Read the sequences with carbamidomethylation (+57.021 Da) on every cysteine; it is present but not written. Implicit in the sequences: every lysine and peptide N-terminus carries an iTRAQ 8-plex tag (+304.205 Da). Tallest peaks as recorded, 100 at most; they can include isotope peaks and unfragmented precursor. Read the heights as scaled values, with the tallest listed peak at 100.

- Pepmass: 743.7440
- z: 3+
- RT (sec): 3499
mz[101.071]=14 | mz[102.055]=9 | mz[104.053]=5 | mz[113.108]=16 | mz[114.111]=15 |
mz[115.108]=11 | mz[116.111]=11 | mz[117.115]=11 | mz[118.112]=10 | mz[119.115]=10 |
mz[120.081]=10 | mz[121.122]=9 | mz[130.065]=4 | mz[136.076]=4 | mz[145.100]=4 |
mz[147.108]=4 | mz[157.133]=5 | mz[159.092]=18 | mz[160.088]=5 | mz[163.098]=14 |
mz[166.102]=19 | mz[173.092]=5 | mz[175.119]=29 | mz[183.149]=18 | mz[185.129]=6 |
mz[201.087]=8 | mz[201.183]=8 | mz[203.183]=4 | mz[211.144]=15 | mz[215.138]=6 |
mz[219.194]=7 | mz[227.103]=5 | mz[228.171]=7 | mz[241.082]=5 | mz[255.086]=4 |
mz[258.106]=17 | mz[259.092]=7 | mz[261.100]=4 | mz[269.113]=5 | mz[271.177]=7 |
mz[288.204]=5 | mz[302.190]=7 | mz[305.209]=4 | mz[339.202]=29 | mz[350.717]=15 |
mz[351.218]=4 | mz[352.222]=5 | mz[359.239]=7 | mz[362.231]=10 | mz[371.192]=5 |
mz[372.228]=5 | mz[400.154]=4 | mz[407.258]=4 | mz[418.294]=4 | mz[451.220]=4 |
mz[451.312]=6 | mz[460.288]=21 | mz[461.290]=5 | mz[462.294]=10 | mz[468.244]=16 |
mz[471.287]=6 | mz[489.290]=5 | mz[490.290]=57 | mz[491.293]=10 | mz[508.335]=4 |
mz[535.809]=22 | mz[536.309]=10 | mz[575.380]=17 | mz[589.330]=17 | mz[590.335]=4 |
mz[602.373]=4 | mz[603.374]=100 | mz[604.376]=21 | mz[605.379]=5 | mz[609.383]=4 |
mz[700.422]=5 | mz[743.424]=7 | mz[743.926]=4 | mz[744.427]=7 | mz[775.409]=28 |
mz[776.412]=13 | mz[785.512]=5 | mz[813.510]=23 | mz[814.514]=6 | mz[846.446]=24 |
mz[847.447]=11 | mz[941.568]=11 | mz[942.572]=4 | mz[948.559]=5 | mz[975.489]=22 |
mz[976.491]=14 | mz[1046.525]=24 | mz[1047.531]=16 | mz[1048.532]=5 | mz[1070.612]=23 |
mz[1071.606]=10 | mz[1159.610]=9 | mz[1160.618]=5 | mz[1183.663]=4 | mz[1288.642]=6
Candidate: GQLPLQELAEAWETAIR (0.99)
Modifications: only the fixed ones
Elemental formula: C93[13C]7H161N26[15N]O30
Calculated monoisotopic mass: 2228.2108 Da
Bond coverage: 16 of 16
Source protein: CSD domain-containing protein (PCOR1329_LOCUS68404, A0ABN9WL59)
Observed mass: 2228.210 Da
Ion assignments: {"175.119": "y(1)", "288.204": "y(2)", "359.239": "y(3)", "460.288": "y(4)", "589.330": "y(5)", "775.409": "y(6)", "846.446": "y(7)", "975.489": "y(8)", "1046.525": "y(9)", "1159.610": "y(10)", "1288.642": "y(11)", "362.231": "b(1)", "490.290": "b(2)", "603.374": "b(3)", "700.422": "b(4)", "813.510": "b(5)", "941.568": "b(6)", "1070.612": "b(7)", "271.177": "y(2)-NH3", "462.294": "a(2)", "575.380": "a(3)", "785.512": "a(5)", "157.133": "internal-LA-CO", "173.092": "internal-TA", "183.149": "internal-LP-CO", "185.129": "internal-LA", "201.087": "internal-AE", "211.144": "internal-LP", "258.106": "internal-QE", "339.202": "internal-QLP", "371.192": "internal-LQE", "468.244": "internal-PLQE", "101.071": "imm Q", "102.055": "imm E", "159.092": "imm W", "113.108": "reporter", "114.111": "reporter", "115.108": "reporter", "116.111": "reporter", "117.115": "reporter", "118.112": "reporter", "119.115": "reporter", "121.122": "reporter", "461.290": "y(4) isotope", "491.293": "b(2) isotope", "590.335": "y(5) isotope", "604.376": "b(3) isotope", "605.379": "b(3) 2nd isotope", "776.412": "y(6) isotope", "814.514": "b(5) isotope", "847.447": "y(7) isotope", "942.572": "b(6) isotope", "976.491": "y(8) isotope", "1047.531": "y(9) isotope", "1048.532": "y(9) 2nd isotope", "1071.606": "b(7) isotope", "1160.618": "y(10) isotope"}

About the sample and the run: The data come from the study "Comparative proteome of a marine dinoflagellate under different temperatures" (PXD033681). Species sampled: Prorocentrum donghaiense. Enzyme: trypsin. Tandem mass spectra were obtained on Q Exactive by means of HCD fragmentation.